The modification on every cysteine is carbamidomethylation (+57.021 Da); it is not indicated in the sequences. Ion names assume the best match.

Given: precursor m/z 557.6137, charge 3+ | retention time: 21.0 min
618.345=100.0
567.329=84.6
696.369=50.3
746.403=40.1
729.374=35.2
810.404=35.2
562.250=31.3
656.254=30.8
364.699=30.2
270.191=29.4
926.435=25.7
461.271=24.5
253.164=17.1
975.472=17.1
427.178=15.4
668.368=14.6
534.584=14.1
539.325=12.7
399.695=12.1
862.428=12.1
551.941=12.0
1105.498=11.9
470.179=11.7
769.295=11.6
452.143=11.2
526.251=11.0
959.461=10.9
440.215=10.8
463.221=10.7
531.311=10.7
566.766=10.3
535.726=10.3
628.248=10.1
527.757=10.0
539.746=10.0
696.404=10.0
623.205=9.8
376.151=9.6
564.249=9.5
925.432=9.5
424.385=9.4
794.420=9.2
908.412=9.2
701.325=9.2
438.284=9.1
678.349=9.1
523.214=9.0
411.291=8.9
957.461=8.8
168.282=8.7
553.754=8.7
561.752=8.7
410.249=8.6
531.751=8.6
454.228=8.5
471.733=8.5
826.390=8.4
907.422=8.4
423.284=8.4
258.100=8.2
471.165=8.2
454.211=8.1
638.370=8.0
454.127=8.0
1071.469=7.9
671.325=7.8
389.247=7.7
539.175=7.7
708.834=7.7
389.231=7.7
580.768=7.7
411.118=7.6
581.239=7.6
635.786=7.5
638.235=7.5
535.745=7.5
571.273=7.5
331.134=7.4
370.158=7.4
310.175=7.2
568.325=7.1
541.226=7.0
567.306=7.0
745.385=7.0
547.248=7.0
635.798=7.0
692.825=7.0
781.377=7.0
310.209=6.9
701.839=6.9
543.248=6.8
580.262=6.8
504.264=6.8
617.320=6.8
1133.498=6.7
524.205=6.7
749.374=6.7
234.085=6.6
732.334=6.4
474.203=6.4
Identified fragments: 389.247 [y3 +LEK], 531.311 [y5 +AA], 618.345 [y6 +S], 746.403 [y7 +Q], 975.472 [y9 +ND], 701.325 [y13^2], 270.191 [b2 +LR], 438.284 [b4 +PA], 567.329 [b5 +E], 696.369 [b6 +E], 810.404 [b7 +N], 925.432 [b8 +D], 463.221 [b8^2], 729.374 [y7-17], 364.699 [y7-18^2], 957.461 [y9-18], 692.825 [y13-17^2], 253.164 [b2-17], 678.349 [b6-18], 907.422 [b8-18], 908.412 [b8-17], 454.211 [b8-18^2], 561.752 [b10-18^2], 562.250 [b10-17^2], 539.325 [a5], 668.368 [a6], 551.941 [precursor-17^3], 427.178 [internal-PAEE], 541.226 [internal-PAEEN], 656.254 [internal-PAEEND]
Likeliest peptide: LRPAEENDQSAALEK (confidence 0.99)
Modifications: none
Monoisotopic mass: 1669.8271 Da
Precursor mass error: -4.7 ppm
Explained intensity: 52%
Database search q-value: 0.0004
Protein match: Exportin-T (XPOT, O43592)
Position in protein: 777-791
Measured neutral mass: 1669.819 Da
Termini: one end was not made by the enzyme
Residues whose order the peaks leave open: L1-R2, P3-A4, L13-K15

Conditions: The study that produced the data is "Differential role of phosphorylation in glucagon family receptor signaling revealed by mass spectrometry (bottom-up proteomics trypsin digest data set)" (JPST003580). Organism(s): Homo sapiens. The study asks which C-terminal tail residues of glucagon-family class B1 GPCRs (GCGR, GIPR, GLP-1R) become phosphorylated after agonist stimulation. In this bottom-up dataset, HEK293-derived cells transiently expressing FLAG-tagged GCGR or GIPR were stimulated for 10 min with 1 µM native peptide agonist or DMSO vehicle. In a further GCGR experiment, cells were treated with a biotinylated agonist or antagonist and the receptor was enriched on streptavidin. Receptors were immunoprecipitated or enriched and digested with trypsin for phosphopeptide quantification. Conditions of this sample: strain: FreeStyle 293-F; material: cells; treatment: glucagon (1-29); dose: 1 µM; time: 10 min. The sample was digested using trypsin.